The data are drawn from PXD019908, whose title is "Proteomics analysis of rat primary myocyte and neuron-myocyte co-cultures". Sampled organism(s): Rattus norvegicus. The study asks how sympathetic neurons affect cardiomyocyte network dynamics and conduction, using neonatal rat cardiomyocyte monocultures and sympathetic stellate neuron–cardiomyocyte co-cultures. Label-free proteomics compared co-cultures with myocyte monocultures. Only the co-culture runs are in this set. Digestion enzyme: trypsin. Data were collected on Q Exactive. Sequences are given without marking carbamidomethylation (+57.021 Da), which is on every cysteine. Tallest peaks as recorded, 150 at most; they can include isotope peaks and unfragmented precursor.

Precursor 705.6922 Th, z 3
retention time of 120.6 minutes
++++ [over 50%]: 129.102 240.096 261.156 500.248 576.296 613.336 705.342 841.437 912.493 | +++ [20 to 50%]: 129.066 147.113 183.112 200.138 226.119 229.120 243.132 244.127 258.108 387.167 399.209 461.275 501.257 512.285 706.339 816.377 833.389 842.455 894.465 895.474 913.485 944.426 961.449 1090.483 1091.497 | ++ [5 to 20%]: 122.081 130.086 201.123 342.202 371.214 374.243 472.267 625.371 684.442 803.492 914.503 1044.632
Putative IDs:
* TPMGIILDALEQQEDSINK 99%
Modified residues: none; Chemical formula: C90H151N23O33S; Precursor error: -0.8 ppm; Backbone bonds with an ion: 13 of 18; Protein match: PRA1 family protein 3 (Arl6ip5, Q9ES40); Location: 160-178; Species: Rattus norvegicus; Precursor neutral mass: 2114.055 Da
Fragment annotation: 261.156: y2; 841.437: b8; 912.493: b9; 240.096: internal EQ-H2O; 129.102: y1-H2O; 500.248: b5; 613.336: b6; 576.296: y5; 461.275: y4; 944.426: y8-NH3; 833.389: y7; 147.113: y1; 961.449: y8; 816.377: y7-NH3; 1090.483: y9; 894.465: b9-H2O; 512.285: internal PMGII; 183.112: internal SI-H2O; 243.132: internal LE; 244.127: y2-NH3; 387.167: b4; 258.108: internal EQ; 895.474: b9-H2O+i; 130.086: y1-NH3; 625.371: internal PMGIIL; 201.123: internal SI; 342.202: internal ILD; 374.243: y3